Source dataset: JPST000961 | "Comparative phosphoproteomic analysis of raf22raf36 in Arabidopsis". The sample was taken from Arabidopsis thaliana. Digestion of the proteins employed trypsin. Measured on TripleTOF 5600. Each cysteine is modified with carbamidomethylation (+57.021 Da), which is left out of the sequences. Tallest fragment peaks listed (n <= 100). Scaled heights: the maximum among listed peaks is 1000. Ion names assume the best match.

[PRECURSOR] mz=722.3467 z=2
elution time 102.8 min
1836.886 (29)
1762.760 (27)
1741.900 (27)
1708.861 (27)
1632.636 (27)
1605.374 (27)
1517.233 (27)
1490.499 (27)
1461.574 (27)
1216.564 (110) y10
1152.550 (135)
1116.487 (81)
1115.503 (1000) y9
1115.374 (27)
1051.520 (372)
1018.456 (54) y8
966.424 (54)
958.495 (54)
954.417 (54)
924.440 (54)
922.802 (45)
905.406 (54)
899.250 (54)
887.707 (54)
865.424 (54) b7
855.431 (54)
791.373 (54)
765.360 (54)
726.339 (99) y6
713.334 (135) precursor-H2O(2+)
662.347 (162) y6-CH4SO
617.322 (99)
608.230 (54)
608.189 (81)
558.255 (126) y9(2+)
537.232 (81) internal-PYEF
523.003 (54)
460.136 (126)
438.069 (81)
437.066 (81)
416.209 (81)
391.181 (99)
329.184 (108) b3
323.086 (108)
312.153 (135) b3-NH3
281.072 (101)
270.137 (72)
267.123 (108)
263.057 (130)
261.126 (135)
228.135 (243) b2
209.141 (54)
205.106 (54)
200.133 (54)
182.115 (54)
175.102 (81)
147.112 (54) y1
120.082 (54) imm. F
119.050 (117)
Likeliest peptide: NLTPYEFVEGM(ox)K 99%
Monoisotopic mass: 1442.6752 Da; Precursor mass error: +2.5 ppm; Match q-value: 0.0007; Order taken from the database: N1-L2, Y5-E6, V8-M11